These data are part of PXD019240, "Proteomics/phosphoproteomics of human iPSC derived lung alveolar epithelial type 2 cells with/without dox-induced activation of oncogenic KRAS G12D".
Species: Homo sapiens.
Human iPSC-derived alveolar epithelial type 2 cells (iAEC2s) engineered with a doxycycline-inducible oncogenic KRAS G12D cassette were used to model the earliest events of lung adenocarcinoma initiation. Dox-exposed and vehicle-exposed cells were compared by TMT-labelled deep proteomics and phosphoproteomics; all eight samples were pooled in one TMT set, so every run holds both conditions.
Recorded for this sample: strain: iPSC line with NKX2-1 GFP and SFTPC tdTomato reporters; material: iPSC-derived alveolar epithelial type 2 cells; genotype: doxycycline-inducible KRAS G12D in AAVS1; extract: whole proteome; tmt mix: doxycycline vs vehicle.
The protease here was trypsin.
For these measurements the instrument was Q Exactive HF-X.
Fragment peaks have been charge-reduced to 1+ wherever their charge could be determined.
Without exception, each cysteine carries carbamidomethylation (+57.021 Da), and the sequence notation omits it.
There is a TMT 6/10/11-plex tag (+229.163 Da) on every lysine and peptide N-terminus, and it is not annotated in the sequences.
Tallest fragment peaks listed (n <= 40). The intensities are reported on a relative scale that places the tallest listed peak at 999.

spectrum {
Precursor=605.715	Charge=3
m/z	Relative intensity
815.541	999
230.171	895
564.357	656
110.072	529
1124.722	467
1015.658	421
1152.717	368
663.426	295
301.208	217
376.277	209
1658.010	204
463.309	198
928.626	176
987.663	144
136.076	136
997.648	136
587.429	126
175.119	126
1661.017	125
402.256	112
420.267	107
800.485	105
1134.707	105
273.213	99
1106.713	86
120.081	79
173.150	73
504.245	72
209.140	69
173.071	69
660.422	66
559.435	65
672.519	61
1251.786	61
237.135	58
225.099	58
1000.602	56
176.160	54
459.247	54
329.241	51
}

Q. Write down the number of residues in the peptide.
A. Number of residues: 10.

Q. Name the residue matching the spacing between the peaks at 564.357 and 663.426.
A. The spacing of 99.069 matches valine (V), whose residue mass is 99.068.

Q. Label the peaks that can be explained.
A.
| m/z | ion |
|---|---|
| 110.072 | immonium H |
| 209.140 | int HV-CO |
| 225.099 | int SH |
| 230.171 | whole tag |
| 237.135 | int HV |
| 376.277 | y1 |
| 463.309 | y2 |
| 559.435 | a1 |
| 564.357 | y3 |
| 587.429 | b1 |
| 663.426 | y4 |
| 672.519 | a2 |
| 800.485 | y5 |
| 815.541 | b3 |
| 928.626 | b4 |
| 987.663 | a5 |
| 997.648 | b5-H2O |
| 1000.602 | y7 |
| 1015.658 | b5 |
| 1124.722 | a6 |
| 1134.707 | b6-H2O |
| 1152.717 | b6 |
| 1251.786 | b7 |

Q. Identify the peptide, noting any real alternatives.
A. KIDLSHVTSK
Probability: 0.99
Runners-up: none

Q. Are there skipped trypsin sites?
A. 1, C-terminal to K1.

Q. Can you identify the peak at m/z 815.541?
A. m/z 815.541: b3, the first 3 residues (KID), charge 1+.